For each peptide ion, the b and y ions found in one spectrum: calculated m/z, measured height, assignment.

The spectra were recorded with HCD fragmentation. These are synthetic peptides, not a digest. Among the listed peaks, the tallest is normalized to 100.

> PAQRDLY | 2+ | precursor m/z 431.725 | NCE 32
- 765.389 ... 100 y6
- 694.352 ... 37 y5
- 681.368 ... 7 b6
- 568.284 ... 20 b5
- 566.293 ... 8 y4
- 453.257 ... 1 b4
- 341.188 ... 4 b6(2+)
- 297.156 ... 1 b3
- 295.165 ... 2 y2
- 284.646 ... 37 b5(2+)
- 182.081 ... 15 y1
- 169.097 ... 9 b2

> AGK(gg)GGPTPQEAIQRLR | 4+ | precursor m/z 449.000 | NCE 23
- 711.894 ... 3 y13(2+)
- 683.347 ... 11 b7
- 654.873 ... 3 y11(2+)
- 606.346 ... 6 y10(2+)
- 582.299 ... 1 b6
- 574.652 ... 2 y15(3+)
- 555.823 ... 100 y9(2+)
- 555.645 ... 3 y14(3+)
- 507.296 ... 12 y8(2+)
- 485.247 ... 5 b5
- 443.267 ... 7 y7(2+)
- 436.918 ... 4 y11(3+)
- 428.225 ... 2 b4
- 378.746 ... 2 y6(2+)
- 370.884 ... 43 y9(3+)
- 342.177 ... 10 b7(2+)
- 291.653 ... 5 b6(2+)
- 243.127 ... 1 b5(2+)

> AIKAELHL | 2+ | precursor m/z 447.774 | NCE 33
- 823.504 ... 3 y7
- 763.446 ... 6 b7
- 710.420 ... 100 y6
- 626.387 ... 17 b6
- 582.325 ... 91 y5
- 513.303 ... 10 b5
- 511.287 ... 16 y4
- 412.255 ... 15 y7(2+)
- 384.261 ... 7 b4
- 382.245 ... 30 y3
- 355.713 ... 63 y6(2+)
- 313.223 ... 5 b3
- 269.161 ... 95 y2
- 185.128 ... 20 b2
- 132.102 ... 22 y1

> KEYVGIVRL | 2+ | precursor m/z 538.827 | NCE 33
- 948.551 ... 74 y8
- 819.509 ... 100 y7
- 690.382 ... 2 b6
- 656.445 ... 38 y6
- 557.377 ... 56 y5
- 520.277 ... 5 b4
- 500.355 ... 4 y4
- 473.279 ... 2 b8(2+)
- 421.208 ... 7 b3
- 387.271 ... 5 y3
- 288.203 ... 2 y2
- 258.145 ... 9 b2

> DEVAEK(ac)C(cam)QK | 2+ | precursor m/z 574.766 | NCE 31
- 904.456 ... 30 y7
- 805.387 ... 93 y6
- 734.350 ... 37 y5
- 605.308 ... 26 y4
- 452.731 ... 8 y7(2+)
- 435.202 ... 19 y3
- 415.182 ... 4 b4
- 403.197 ... 6 y6(2+)
- 344.145 ... 18 b3
- 275.171 ... 3 y2
- 245.077 ... 100 b2
- 147.113 ... 12 y1

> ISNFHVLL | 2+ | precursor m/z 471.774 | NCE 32
- 829.457 ... 68 y7
- 811.446 ... 15 b7
- 742.425 ... 12 y6
- 698.362 ... 100 b6
- 628.382 ... 8 y5
- 599.294 ... 43 b5
- 481.313 ... 33 y4
- 349.685 ... 10 b6(2+)
- 315.166 ... 5 b3
- 300.150 ... 15 b5(2+)
- 245.186 ... 67 y2
- 201.123 ... 32 b2
- 132.102 ... 38 y1

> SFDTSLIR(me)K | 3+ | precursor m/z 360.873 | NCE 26
- 846.504 ... 11 y7
- 731.477 ... 25 y6
- 630.430 ... 100 y5
- 543.398 ... 41 y4
- 497.290 ... 28 y8(2+)
- 451.182 ... 1 b4
- 430.314 ... 51 y3
- 423.756 ... 99 y7(2+)
- 366.242 ... 55 y6(2+)
- 350.135 ... 2 b3
- 317.230 ... 13 y2
- 315.719 ... 34 y5(2+)
- 272.202 ... 7 y4(2+)
- 235.108 ... 22 b2
- 147.113 ... 6 y1

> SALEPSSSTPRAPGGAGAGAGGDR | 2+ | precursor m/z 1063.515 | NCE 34
- 1951.910 ... 14 b23
- 1113.553 ... 7 b11
- 1013.476 ... 14 y13
- 942.439 ... 29 y12
- 863.417 ... 100 y20(2+)
- 633.819 ... 14 y15(2+)
- 272.160 ... 14 b3
- 175.119 ... 43 y1

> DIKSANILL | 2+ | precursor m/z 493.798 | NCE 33
- 855.493 ... 7 b8
- 758.477 ... 8 y7
- 742.409 ... 97 b7
- 629.325 ... 100 b6
- 444.245 ... 4 b4
- 428.250 ... 2 b8(2+)
- 371.708 ... 3 b7(2+)
- 357.213 ... 6 b3
- 315.166 ... 13 b6(2+)
- 245.186 ... 54 y2
- 229.118 ... 12 b2
- 132.102 ... 57 y1

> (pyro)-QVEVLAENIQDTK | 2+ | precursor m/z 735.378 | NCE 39
- 1031.537 ... 16 y9
- 918.453 ... 31 y8
- 847.416 ... 16 y7
- 718.373 ... 15 y6
- 623.340 ... 2 b6
- 604.330 ... 13 y5
- 552.303 ... 12 b5
- 491.246 ... 26 y4
- 439.219 ... 48 b4
- 363.187 ... 21 y3
- 340.150 ... 100 b3
- 248.160 ... 32 y2
- 211.108 ... 45 b2
- 147.113 ... 17 y1

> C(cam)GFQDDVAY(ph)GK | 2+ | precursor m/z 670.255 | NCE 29
- 1179.472 ... 21 y10
- 1122.450 ... 27 y9
- 975.382 ... 15 y8
- 847.323 ... 100 y7
- 822.309 ... 4 b7
- 732.296 ... 46 y6
- 617.269 ... 37 y5
- 608.213 ... 5 b5
- 561.729 ... 13 y9(2+)
- 518.201 ... 87 y4
- 493.186 ... 13 b4
- 447.164 ... 51 y3
- 365.128 ... 78 b3
- 218.059 ... 60 b2
- 204.134 ... 35 y2
- 147.113 ... 15 y1

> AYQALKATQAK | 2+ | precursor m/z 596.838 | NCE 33
- 1046.563 ... 17 b10
- 847.467 ... 20 b8
- 746.420 ... 33 b7
- 675.382 ... 48 b6
- 547.287 ... 16 b5
- 518.293 ... 64 y5
- 447.256 ... 54 y4
- 434.203 ... 31 b4
- 363.166 ... 36 b3
- 346.208 ... 27 y3
- 218.150 ... 64 y2
- 147.113 ... 100 y1

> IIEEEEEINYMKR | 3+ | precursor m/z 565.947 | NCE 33
- 1469.658 ... 2 y11
- 1340.615 ... 9 y10
- 1211.573 ... 25 y9
- 1082.530 ... 36 y8
- 953.487 ... 48 y7
- 872.388 ... 2 b7
- 824.445 ... 62 y6
- 791.875 ... 32 y12(2+)
- 743.346 ... 2 b6
- 735.332 ... 90 y11(2+)
- 711.361 ... 100 y5
- 670.811 ... 36 y10(2+)
- 614.303 ... 2 b5
- 606.290 ... 31 y9(2+)
- 597.318 ... 45 y4
- 541.769 ... 20 y8(2+)
- 485.261 ... 2 b4
- 477.247 ... 11 y7(2+)
- 434.254 ... 39 y3
- 412.726 ... 9 y6(2+)
- 356.218 ... 4 b3
- 356.184 ... 5 y5(2+)
- 303.214 ... 20 y2
- 299.163 ... 2 y4(2+)
- 227.175 ... 50 b2
- 175.119 ... 38 y1